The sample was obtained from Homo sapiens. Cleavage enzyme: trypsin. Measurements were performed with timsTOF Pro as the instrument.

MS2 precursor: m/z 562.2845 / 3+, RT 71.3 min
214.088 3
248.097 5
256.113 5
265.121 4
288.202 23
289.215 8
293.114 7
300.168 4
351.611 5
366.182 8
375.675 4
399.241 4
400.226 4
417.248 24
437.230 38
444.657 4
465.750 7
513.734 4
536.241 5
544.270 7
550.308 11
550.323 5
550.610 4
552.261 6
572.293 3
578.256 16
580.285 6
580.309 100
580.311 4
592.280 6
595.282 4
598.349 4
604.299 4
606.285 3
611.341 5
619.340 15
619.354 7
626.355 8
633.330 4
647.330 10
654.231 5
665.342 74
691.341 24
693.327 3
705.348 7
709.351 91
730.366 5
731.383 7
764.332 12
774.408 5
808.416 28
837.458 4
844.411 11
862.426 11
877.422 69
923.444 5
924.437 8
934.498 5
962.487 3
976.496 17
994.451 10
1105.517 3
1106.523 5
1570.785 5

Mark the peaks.
y2 +IR 288.20, y3 +E 417.25, y4 +Y 580.31, y5 +E 709.35, y6 +V 808.42, y7 +D 923.44, y11 2+ 693.33, b2 +LW 300.17, b3 +H 437.23, b4 +L 550.31, b5 +D 665.34, b7 +PD 877.42, b8 +V 976.50, b9 +E 1105.52, y3-H2O 399.24, y3-NH3 400.23, y5-H2O 691.34, b5-H2O 647.33, b9-H2O 2+ 544.27, int EY 293.11, b9 iso1 1106.52

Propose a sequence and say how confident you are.
1. LWHLDPDVEYEIR (prob. 0.99)

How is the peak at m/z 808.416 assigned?
Peak m/z 808.416 -> y6: the last 6 residues (VEYEIR), charge 1+.